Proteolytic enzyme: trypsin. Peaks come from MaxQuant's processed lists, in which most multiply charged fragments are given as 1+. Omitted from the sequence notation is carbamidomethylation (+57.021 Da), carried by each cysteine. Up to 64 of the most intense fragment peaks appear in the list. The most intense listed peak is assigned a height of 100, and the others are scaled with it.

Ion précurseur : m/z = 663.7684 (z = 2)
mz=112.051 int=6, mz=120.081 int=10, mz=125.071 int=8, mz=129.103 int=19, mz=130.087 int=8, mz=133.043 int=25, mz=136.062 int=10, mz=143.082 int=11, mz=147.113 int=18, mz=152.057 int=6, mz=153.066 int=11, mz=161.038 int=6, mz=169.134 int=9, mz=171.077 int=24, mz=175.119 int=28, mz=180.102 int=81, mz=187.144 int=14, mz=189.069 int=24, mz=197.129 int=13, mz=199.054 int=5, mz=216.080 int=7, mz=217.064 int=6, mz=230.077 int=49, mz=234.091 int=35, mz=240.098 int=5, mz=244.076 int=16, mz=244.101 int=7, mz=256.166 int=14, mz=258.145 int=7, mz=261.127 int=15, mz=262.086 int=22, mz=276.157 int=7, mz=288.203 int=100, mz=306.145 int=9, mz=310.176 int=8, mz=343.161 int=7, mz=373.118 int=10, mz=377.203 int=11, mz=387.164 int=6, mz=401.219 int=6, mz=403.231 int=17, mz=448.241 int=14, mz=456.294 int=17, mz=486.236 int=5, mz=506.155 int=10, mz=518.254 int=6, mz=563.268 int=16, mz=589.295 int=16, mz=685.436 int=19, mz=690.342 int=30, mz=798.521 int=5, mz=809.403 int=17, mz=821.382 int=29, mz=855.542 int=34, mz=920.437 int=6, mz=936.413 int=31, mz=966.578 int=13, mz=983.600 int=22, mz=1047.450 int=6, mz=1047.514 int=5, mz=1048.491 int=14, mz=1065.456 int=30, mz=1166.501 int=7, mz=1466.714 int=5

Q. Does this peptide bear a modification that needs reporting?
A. No, none to report.

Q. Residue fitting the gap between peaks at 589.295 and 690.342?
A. The difference is 101.047, which corresponds to threonine (T), residue mass 101.048.

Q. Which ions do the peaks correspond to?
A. y2 at 288.20, a2 at 234.09, y8 at 936.41, y6 at 690.34, y9 at 1065.46, y7 at 821.38, y1 at 175.12, a1 at 133.04, b2 at 262.09, y3 at 403.23, b2-H2O at 244.08, y5 at 589.30, b3-H2O at 373.12, b4 at 506.16, y10 at 1166.50, y9-H2O at 1047.45, y4 at 518.25

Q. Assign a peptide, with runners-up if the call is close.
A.
#1 CTEDMTADDLR - 99%

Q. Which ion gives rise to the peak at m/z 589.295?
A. m/z 589.295 corresponds to y5, i.e. the last 5 residues (ADDLR), charge 1+.

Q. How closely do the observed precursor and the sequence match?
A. Taking 663.7687 as the calculated m/z, the error equals -0.4 ppm.

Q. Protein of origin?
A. SFRICE_000445 (LOC118262710, A0A2H1WSU8, Spodoptera frugiperda), residues 211 to 221.

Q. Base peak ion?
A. The peak at m/z 288.203 belongs to y2, i.e. the last 2 residues (LR), charge 1+.